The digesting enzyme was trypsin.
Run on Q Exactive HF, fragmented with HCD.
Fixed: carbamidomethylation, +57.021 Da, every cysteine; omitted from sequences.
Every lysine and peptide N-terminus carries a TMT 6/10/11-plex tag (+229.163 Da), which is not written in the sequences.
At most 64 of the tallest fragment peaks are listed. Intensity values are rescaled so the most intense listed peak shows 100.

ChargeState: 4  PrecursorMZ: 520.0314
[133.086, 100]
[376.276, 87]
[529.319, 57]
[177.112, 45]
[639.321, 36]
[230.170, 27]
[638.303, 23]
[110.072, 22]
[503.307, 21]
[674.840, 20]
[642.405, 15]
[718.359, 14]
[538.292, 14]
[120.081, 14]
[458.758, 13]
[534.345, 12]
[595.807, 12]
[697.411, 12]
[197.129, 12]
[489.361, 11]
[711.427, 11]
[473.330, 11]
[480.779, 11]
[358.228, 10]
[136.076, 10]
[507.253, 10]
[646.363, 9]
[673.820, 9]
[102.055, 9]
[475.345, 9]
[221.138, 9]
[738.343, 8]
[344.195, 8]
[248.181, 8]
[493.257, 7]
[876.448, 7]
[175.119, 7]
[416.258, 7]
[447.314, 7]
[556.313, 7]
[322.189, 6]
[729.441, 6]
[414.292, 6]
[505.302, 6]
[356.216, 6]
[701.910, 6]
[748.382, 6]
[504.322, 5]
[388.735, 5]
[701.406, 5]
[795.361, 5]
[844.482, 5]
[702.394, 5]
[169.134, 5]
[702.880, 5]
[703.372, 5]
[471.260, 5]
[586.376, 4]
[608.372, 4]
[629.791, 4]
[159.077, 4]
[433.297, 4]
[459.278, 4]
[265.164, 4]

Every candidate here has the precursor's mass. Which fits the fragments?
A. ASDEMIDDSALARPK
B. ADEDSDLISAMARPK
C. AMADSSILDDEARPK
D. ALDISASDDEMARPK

D fits best. Matched b and y ions by option: 3 for A, 4 for B, 2 for C and 13 for D.

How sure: high
What each peak is: 102.06 immonium E, 230.17 intact tag, 376.28 y1, 414.29 b2, 416.26 y5^2+, 473.33 y2, 480.78 y6^2+, 529.32 b3, 538.29 y7^2+, 595.81 y8^2+, 639.32 y9^2+, 642.41 b4, 674.84 y10^2+, 711.43 b5-H2O, 718.36 y11^2+, 729.44 b5